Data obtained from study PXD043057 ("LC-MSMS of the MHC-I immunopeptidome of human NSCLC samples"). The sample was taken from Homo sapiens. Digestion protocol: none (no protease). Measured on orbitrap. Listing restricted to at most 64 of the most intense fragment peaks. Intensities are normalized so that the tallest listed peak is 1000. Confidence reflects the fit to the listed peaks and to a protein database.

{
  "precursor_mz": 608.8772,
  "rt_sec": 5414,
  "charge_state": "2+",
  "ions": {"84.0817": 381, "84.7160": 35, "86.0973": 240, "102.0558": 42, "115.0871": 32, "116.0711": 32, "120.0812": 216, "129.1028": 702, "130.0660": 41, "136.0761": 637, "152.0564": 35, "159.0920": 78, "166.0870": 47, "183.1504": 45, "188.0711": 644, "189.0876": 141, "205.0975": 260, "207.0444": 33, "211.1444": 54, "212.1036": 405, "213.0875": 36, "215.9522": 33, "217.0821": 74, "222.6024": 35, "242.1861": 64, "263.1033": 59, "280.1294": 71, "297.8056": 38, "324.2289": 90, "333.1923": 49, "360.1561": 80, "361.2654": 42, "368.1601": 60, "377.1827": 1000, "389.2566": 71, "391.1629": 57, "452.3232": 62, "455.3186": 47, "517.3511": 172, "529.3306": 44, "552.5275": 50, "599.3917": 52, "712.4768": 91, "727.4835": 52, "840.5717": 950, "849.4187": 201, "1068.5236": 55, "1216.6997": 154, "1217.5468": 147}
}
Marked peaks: 166.0870 y1 +F, 280.1294 y2 +N, 377.1827 y3 +P, 389.2566 b3 +KFL, 517.3511 b4 +K, 727.4835 b6 +PI, 840.5717 b7 +I, 263.1033 y2-NH3, 360.1561 y3-NH3, 324.2289 int. PII, 452.3232 int. LKPI, 84.0817 K-NH3 immonium, 86.0973 L/I immonium, 120.0812 F immonium
Best candidate: KFLKPIIPNF (99%)
PTMs: none
Elemental formula: C62H97N13O12
Calculated mass: 1215.7380 Da
Error: +1.5 ppm
Share of listed intensity explained: 43%
Precursor neutral mass: 1215.740 Da